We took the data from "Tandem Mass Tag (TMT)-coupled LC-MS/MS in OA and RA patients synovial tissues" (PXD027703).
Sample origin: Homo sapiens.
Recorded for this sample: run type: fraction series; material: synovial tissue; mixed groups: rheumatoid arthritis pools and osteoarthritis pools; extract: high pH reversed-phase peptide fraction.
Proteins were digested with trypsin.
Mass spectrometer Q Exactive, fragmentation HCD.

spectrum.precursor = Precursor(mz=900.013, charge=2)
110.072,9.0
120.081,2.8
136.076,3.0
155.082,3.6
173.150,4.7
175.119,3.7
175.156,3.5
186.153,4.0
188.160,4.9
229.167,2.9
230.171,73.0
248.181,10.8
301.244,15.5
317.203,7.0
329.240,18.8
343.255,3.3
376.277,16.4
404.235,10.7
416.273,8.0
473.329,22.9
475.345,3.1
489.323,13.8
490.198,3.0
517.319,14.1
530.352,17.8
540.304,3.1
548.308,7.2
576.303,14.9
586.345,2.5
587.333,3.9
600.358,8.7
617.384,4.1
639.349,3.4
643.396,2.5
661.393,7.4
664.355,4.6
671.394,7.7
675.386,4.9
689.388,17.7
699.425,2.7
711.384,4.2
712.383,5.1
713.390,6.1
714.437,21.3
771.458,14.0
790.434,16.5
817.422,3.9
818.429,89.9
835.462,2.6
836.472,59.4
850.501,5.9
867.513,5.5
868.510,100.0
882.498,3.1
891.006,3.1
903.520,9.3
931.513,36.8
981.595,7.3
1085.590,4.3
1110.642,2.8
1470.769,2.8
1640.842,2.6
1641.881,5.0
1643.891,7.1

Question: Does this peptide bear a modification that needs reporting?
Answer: Yes, a TMT 6/10/11-plex tag on the N-terminus, carbamidomethylation on C3 and a TMT 6/10/11-plex tag on K13.

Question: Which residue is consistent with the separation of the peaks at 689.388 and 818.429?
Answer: The match is glutamate (E): gap 129.041, residue mass 129.043.

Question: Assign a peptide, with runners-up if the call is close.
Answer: [+229.1629]-VSC[+57.0215]LEIPGPSGPK[+229.1629]
Match confidence: 0.99

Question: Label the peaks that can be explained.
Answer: 868.510: y7, 818.429: b5, 230.171: tag ion, 931.513: b6, 473.329: y2, 714.437: y5, 329.240: b1, 530.352: y3, 689.388: b4, 790.434: a5, 376.277: y1, 301.244: a1, 576.303: b3, 771.458: y6, 903.520: a6, 600.358: y4-NH3, 416.273: b2, 661.393: a4, 981.595: y8, 548.308: a3, 850.501: y7-H2O, 1085.590: b8, 617.384: y4, 155.082: PG internal, 891.006: parent-H2O^2+, 490.198: SC[+57.0215]LE internal, 1110.642: y9

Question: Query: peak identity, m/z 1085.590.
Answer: At m/z 1085.590: b8, corresponding to the first 8 residues (VSCLEIPG), charge 1+.

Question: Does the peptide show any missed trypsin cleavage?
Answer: It has none.